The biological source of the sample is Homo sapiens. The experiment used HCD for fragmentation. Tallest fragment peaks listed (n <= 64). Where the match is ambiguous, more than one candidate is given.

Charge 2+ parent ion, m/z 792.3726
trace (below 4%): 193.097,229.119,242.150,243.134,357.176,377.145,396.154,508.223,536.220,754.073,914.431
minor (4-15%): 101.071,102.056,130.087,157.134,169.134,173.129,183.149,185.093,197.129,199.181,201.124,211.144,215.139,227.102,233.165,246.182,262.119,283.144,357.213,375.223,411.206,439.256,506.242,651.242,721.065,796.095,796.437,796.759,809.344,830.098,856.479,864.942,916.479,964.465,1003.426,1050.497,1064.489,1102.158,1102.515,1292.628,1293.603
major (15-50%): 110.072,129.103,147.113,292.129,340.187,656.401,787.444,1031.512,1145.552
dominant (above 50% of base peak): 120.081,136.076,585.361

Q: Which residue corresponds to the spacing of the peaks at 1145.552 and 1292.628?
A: It works out to 147.076, which fits phenylalanine (F) (residue mass 147.068).

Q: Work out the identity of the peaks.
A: 101.07: a2 | 102.06: imm. E | 120.08: imm. F | 129.10: y1-H2O | 130.09: y1-NH3 | 136.08: imm. Y | 147.11: y1 | 183.15: int PI-CO | 201.12: int EV-CO | 211.14: int PI | 215.14: int IE-CO | 229.12: int EV | 243.13: int IE | 246.18: y2 | 262.12: int FN | 292.13: b3 | 340.19: int PIE | 357.21: y3-H2O | 375.22: y3 | 377.15: int FND | 439.26: int PIEV | 536.22: b5-NH3 | 585.36: y5 | 651.24: b6-NH3 | 656.40: y6 | 787.44: y7 | 916.48: y8 | 1031.51: y9 | 1145.55: y10 | 1292.63: y11

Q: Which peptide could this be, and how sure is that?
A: AGYFNDEMAPIEVK
Reliability: confident

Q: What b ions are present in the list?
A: b3.

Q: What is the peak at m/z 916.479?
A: The signal at m/z 916.479 corresponds to y8, namely the last 8 residues (EMAPIEVK), charge 1+.